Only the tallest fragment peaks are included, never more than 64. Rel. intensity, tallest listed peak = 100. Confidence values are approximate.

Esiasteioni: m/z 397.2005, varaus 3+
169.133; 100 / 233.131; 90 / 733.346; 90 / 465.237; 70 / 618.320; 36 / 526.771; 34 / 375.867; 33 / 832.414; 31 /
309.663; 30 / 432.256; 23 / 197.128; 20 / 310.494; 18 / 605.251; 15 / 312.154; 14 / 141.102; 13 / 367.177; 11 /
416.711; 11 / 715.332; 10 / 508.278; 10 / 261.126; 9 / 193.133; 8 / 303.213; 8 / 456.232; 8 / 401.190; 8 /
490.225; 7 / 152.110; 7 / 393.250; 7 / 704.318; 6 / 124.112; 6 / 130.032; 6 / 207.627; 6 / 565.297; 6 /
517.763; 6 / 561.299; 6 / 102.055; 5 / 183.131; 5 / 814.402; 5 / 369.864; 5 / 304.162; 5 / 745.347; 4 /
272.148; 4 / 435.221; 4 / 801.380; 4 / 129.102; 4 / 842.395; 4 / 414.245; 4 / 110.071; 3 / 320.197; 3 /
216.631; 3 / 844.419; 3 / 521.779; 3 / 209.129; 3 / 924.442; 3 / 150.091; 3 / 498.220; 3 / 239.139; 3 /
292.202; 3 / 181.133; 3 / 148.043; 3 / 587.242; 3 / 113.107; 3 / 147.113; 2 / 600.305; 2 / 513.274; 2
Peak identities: {"immonium E": 102.055, "y1-H2O+": 129.102, "y1+": 147.113, "y2++": 152.110, "b2-CH4SO+": 197.128, "y3-H2O++": 207.627, "y3++": 216.631, "a2+": 233.131, "b2+": 261.126, "y4-H2O++": 272.148, "y2+": 303.213, "y5++": 309.663, "y8+++": 310.494, "int(PVD)": 312.154, "y6++": 367.177, "parent-CH4SO+++": 375.867, "b4-CH4SO+": 393.250, "y3-H2O+": 414.245, "y7++": 416.711, "y3+": 432.256, "y8-H2O++": 456.232, "y8++": 465.237, "int(PVDGE)": 498.220, "b5-CH4SO+": 508.278, "y9++": 521.779, "y4+": 561.299, "b6-CH4SO+": 565.297, "y5-H2O+": 600.305, "y5+": 618.320, "y6-H2O+": 715.332, "y6+": 733.346, "y7-H2O+": 814.402, "y7+": 832.414}
Proposed peptides:
1. M(+15.99)LPVDGEERK (99%)
Modified residues: oxidation on M1; Chemical formula: C49H84N14O18S; Backbone bonds with an ion: 9 of 9; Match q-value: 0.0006; Residues the ladder does not order: none

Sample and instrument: Sample conditions: run type: standard; material: synthetic tryptic peptide pool. Fragmentation by HCD; spectra measured on Orbitrap Fusion ETD. Origin: chemical peptide synthesis.